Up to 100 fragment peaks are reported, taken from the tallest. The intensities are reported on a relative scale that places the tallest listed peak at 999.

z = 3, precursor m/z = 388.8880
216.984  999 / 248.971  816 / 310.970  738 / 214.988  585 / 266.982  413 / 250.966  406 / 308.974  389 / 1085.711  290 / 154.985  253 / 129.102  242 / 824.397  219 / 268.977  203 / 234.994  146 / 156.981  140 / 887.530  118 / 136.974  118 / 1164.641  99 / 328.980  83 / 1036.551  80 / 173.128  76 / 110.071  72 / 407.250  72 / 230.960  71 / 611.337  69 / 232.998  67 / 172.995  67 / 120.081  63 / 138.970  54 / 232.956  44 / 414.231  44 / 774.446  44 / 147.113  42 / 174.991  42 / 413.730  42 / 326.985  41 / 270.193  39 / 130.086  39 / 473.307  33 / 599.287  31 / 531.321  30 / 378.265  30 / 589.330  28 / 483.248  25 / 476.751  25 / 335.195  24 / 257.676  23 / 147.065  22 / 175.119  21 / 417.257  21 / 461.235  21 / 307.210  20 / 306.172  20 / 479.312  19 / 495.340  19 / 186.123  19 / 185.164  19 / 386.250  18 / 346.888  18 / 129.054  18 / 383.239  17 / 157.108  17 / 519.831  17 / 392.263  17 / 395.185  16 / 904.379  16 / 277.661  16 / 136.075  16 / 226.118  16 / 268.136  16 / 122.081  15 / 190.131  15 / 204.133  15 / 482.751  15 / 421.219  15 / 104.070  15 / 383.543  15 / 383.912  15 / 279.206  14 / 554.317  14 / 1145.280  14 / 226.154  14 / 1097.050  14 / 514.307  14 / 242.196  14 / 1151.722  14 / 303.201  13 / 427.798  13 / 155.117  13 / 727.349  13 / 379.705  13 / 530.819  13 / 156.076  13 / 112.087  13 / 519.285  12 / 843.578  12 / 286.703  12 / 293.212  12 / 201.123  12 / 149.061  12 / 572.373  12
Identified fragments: y1-H2O = 129.10, precursor = 1164.64, imm. H = 110.07, b3 = 407.25, b5 = 611.34, imm. F = 120.08, y1 = 147.11, b2 = 270.19, y1-NH3 = 130.09, y3 = 417.26, b5 2+ = 306.17, b4 2+ = 277.66, b3 2+ = 204.13, b4 = 554.32, a2 = 242.20, y6 2+ = 379.71, imm. R-NH3 = 112.09
Candidate: RLHFGHNRK (fairly high)
Modifications: none
Formula: C51H81N21O11
Calculated monoisotopic mass: 1163.6424 Da
Backbone bonds with an ion: 6 of 8
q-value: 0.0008
Source protein: Electrogenic aspartate/glutamate antiporter SLC25A12, mitochondrial (SLC25A12, O75746)
Organism: Homo sapiens
Order taken from the database: R1-L2, N7-R8

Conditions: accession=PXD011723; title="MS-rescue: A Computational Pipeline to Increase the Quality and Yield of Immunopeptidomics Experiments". Material from Homo sapiens was analysed. Enzyme field: none; sample not digested. Instrument for these spectra: Orbitrap Fusion Lumos.